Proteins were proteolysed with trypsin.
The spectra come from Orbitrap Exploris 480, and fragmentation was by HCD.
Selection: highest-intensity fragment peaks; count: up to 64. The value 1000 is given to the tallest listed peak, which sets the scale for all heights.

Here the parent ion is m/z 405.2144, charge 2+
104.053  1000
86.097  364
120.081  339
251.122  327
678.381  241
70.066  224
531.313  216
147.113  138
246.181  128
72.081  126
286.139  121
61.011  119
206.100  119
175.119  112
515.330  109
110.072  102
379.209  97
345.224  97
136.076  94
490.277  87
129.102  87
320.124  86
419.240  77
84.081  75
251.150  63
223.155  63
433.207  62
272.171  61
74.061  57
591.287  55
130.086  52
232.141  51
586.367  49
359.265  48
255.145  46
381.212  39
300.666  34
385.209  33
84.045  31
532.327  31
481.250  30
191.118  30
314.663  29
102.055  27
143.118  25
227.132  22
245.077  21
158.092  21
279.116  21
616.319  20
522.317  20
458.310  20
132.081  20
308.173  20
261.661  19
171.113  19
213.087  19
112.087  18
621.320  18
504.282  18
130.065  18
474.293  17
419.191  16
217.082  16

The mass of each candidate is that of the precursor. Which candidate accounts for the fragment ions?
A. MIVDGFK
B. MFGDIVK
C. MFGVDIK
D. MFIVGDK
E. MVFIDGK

B. Ion matches (b and y): 2 for A, 7 for B, 5 for C, 4 for D and 2 for E.

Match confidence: confident
Peak identities: imm. V = 72.081; imm. K-NH3 = 84.081; imm. L/I = 86.097; imm. M = 104.053; imm. F = 120.081; y1-H2O = 129.102; y1-NH3 = 130.086; y1 = 147.113; y2 = 246.181; a2 = 251.122; b2 = 279.116; GDI internal = 286.139; FGD internal = 320.124; y3 = 359.265; GDIV internal = 385.209; FGDI internal = 433.207; y4 = 474.293; y5 = 531.313; y6 = 678.381